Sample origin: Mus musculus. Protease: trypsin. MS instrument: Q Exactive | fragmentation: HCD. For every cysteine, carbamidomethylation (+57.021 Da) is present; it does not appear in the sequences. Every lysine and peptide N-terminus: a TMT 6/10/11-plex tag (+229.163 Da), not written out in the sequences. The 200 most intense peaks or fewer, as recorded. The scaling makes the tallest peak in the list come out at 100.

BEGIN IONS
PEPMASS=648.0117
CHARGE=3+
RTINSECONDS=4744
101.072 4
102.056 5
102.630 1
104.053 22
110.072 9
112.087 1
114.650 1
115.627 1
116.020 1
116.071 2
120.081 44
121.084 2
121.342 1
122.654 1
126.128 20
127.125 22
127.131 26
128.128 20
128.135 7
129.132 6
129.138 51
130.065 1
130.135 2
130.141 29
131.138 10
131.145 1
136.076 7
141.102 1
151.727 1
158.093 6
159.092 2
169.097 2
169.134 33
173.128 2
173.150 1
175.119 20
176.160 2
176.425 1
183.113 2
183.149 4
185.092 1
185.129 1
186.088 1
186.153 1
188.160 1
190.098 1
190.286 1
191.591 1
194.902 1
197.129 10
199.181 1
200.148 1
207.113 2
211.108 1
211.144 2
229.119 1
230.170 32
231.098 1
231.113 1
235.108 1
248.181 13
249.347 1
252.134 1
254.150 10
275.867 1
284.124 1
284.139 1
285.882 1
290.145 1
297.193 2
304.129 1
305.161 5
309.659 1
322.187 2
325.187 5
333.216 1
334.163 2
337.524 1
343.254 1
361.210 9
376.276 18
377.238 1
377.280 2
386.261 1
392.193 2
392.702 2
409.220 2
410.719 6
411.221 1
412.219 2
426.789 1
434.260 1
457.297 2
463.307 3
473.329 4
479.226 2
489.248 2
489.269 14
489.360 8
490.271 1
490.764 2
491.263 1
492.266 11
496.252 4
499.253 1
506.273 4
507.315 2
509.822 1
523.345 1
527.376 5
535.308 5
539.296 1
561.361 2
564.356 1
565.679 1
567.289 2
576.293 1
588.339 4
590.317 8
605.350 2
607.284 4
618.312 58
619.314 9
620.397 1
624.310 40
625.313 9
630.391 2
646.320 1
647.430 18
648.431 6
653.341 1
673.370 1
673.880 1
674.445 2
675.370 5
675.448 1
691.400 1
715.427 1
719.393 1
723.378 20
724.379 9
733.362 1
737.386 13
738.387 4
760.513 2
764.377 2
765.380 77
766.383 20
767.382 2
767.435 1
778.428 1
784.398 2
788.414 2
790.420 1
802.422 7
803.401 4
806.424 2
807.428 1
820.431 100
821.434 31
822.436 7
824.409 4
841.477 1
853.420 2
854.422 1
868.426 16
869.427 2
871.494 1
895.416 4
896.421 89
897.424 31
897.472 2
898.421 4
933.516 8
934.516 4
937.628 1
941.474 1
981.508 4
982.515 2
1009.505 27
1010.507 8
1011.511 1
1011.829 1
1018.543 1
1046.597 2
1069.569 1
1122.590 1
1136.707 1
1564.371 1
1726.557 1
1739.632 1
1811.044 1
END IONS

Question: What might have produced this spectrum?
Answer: MQEFMILPVGASSFR
Estimated probability: 99%
Next best: none close

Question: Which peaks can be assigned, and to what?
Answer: y8 at 820.431, b5 at 896.421, b4 at 765.380, b3 at 618.312, reporter at 129.138, F immonium at 120.081, y6 at 624.310, internal PV-CO at 169.134, intact tag at 230.170, b5 M+1 at 897.424, y8 M+1 at 821.434, reporter at 130.141, b6 at 1009.505, reporter at 127.131, M immonium at 104.053, reporter at 127.125, y1 at 175.119, reporter at 126.128, y7 at 723.378, reporter at 128.128, b4 M+1 at 766.383, a5 at 868.426, b2 at 489.269, a4 at 737.386, reporter at 131.138, internal PVG at 254.150, internal PV at 197.129, b1 at 361.210, y6 M+1 at 625.313, b3 M+1 at 619.314, y7 M+1 at 724.379, y9 at 933.516, b6 M+1 at 1010.507, a3 at 590.317, y8-H2O at 802.422, y8 M+2 at 822.436, reporter at 128.135, y1-NH3 at 158.093, y8++ at 410.719, reporter at 129.132, y2-NH3 at 305.161, E immonium at 102.056, internal PVGA at 325.187, y4 at 496.252, y9 M+1 at 934.516, internal LP-CO at 183.149, a6 at 981.508, y6-NH3 at 607.284, b5 M+2 at 898.421, y8-NH3 at 803.401, Q immonium at 101.072, a4 M+1 at 738.387, y10 at 1046.597, y3 at 409.220, reporter at 130.135, internal SF-CO at 207.113, y2 at 322.187, y4-NH3 at 479.226, y5 at 567.289, internal LP at 211.144, a5 M+1 at 869.427, y3-NH3 at 392.193, a6 M+1 at 982.515, F immonium M+1 at 121.084, b4 M+2 at 767.382, internal PVGAS at 412.219, reporter at 131.145, R-NH3 immonium at 112.087, b7 at 1122.590, b6 M+2 at 1011.511, b2 M+1 at 490.271, a1 at 333.216, y8++ M+1 at 411.221, internal SF at 235.108, internal PVGASS at 499.253

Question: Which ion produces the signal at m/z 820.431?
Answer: The peak at m/z 820.431 is y8: the last 8 residues (PVGASSFR), charge 1+.

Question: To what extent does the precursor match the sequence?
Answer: The error is +4.0 ppm, given a calculated m/z of 648.0091.